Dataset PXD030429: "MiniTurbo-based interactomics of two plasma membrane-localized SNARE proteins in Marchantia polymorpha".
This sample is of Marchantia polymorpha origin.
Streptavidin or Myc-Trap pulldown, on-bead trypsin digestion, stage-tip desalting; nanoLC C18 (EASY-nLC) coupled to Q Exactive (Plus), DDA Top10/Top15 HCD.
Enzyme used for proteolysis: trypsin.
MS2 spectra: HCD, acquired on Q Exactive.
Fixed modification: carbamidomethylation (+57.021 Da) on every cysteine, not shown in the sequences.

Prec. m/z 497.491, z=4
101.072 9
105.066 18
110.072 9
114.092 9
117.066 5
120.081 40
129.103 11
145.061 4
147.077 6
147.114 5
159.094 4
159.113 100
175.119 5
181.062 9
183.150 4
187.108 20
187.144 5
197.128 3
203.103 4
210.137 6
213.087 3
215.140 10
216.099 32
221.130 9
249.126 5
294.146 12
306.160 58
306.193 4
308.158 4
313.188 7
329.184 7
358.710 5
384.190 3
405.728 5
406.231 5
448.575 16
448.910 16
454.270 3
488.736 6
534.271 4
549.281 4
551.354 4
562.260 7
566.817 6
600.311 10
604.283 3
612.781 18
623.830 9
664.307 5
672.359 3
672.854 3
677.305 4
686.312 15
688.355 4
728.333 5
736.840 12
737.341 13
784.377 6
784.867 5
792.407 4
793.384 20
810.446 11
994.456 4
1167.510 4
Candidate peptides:
* SVSQLTFTESDKDKDMR (99%)
PTMs: none
Monoisotopic mass: 1985.9364 Da
Share of listed intensity explained: 65%
Fragment annotation: 101.07 imm. Q, 120.08 imm. F, 159.11 a2, 175.12 y1, 187.11 b2, 187.14 int. LT-CO, 197.13 int. LT-H2O, 215.14 int. LT, 216.10 int. SQ, 221.13 int. TF-CO, 249.13 int. TF, 306.16 y2, 329.18 int. SQL, 384.19 b4-H2O, 488.74 y8-H2O^2+, 549.28 y4, 562.26 y9^2+, 612.78 y10^2+, 664.31 y5, 677.31 y11-H2O^2+, 686.31 y11^2+, 728.33 y12-NH3^2+, 736.84 y12^2+, 737.34 y12^2+ M+1, 784.38 y13-H2O^2+, 784.87 y13-NH3^2+, 792.41 y6, 793.38 y13^2+, 994.46 y8